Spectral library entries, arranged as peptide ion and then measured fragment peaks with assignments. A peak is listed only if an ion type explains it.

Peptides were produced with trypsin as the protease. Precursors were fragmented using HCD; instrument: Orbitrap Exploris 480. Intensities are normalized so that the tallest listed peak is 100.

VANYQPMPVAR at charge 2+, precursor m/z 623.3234
136.075[8] [immonium Y]
143.116[11] [a2]
171.111[13] [b2]
175.118[9] [y1]
186.086[4] [AN internal]
250.117[9] [NY-CO internal]
278.111[5] [NY internal]
285.153[20] [b3]
292.128[5] [YQ internal]
349.147[6] [ANY internal]
406.169[5] [NYQ internal]
420.222[6] [a4]
442.274[7] [y4]
448.218[6] [b4]
559.251[3] [b5-NH3]
573.317[3] [y5]
670.365[100] [y6]
781.394[6] [y7-NH3]
798.425[19] [y7]
961.480[13] [y8]
1075.530[8] [y9]
Estimated confidence: 0.99

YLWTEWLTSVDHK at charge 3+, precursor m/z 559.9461
129.101[5] [y1-H2O]
136.075[100] [immonium Y]
159.090[55] [immonium W]
249.158[64] [a2]
260.140[5] [WT-CO internal]
266.160[8] [y2-H2O]
270.123[5] [WT-H2O internal]
272.172[8] [LW-CO internal]
277.153[10] [b2]
284.169[22] [y2]
288.131[6] [WT internal]
300.168[6] [LW internal]
417.173[9] [WTE internal]
463.231[5] [b3]
498.263[7] [y4]
585.298[16] [y5]
686.340[42] [y6]
692.832[7] [y11-NH3^2]
693.324[8] [b5]
799.425[15] [y7]
985.509[12] [y8]
1114.543[14] [y9]
1215.594[11] [y10]
Estimated confidence: 0.99

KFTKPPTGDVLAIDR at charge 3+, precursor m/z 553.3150
120.079[13] [immonium F]
175.118[40] [y1]
213.157[13] [VL internal]
230.151[17] [TK internal]
403.226[17] [y3]
474.264[60] [y4]
486.761[29] [b9^2]
505.320[12] [b4]
536.286[22] [b10^2]
547.640[29] [parent-NH3^3]
577.311[93] [y11^2]
577.810[100] [y11^2 iso1]
587.352[66] [y5]
765.418[19] [y14^2]
858.462[20] [y8]
1153.616[40] [y11]
Estimated confidence: 0.99

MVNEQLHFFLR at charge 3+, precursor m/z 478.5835
120.080[5] [immonium F]
175.117[19] [y1]
203.119[100] [a2]
214.117[7] [VN internal]
216.096[11] [NE-CO internal]
226.080[6] [NE-H2O internal]
231.114[15] [b2]
244.091[13] [NE internal]
288.201[5] [y2]
360.200[15] [y5^2]
372.147[16] [NEQ internal]
379.206[5] [QLH internal]
435.267[17] [y3]
472.259[12] [y7-NH3^2]
480.772[5] [y7^2]
526.272[10] [QLHF internal]
536.288[13] [y8-H2O^2]
545.287[12] [y8^2]
582.334[36] [y4]
593.803[11] [y9-NH3^2]
602.311[37] [y9^2]
651.845[17] [y10^2]
719.392[58] [y5]
832.473[27] [y6]
960.532[18] [y7]
1089.573[8] [y8]
Estimated confidence: 0.99

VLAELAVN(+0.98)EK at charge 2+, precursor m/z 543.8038
129.101[34] [y1-H2O]
147.111[31] [y1]
185.163[100] [a2]
213.158[59] [b2]
674.367[17] [y6]
803.410[19] [y7]
874.445[90] [y8]
987.529[19] [y9]
Estimated confidence: 0.85